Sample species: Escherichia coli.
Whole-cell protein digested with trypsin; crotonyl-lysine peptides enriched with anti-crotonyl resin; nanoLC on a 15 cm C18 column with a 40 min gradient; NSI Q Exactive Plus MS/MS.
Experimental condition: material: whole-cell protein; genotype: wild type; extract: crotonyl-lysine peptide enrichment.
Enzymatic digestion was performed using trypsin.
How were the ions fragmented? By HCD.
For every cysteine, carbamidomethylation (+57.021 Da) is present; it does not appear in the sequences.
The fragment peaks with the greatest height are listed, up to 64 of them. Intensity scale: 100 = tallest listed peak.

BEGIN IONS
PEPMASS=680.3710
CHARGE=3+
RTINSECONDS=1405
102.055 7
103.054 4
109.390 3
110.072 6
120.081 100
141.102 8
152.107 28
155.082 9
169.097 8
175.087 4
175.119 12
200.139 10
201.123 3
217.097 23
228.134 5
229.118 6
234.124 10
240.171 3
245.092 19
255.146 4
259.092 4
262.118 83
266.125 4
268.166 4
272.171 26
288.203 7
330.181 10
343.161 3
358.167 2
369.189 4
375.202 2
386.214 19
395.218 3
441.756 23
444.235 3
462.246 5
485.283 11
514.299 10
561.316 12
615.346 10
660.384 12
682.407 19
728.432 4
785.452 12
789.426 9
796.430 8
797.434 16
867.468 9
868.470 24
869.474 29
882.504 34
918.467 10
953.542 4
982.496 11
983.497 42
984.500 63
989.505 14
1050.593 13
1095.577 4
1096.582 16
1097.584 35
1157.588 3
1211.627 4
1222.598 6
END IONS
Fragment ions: 175.119 -> y1 +R | 288.203 -> y2 +L | 514.299 -> y4 +PE | 615.346 -> y5 +T | 728.432 -> y6 +I | 785.452 -> y7 +G | 882.504 -> y8 +P | 441.756 -> y8(2+) | 953.542 -> y9 +A | 1050.593 -> y10 +P | 266.125 -> b2 +HQ | 462.246 -> b3 +K[+68.0262] | 561.316 -> b4 +V | 660.384 -> b5 +V | 789.426 -> b6 +E | 395.218 -> b6(2+) | 918.467 -> b7 +E | 989.505 -> b8 +A | 1157.588 -> b10 +PA | 444.235 -> b3-18 | 386.214 -> b6-18(2+) | 268.166 -> int PGI | 102.055 -> immonium E | 110.072 -> immonium H
Top candidate: HQK[+68.0262]VVEEAPAPGITPELR
Est. probability: 99%
Chemical formula: C91H147N25O28 | Calculated mass: 2038.0847 Da | Protein: Biotin carboxylase (accC, Q8X9B6) | Location: 236-253 | Measured neutral mass: 2038.091 Da | Order not fixed by the main ion series: H1-Q2, P15-E16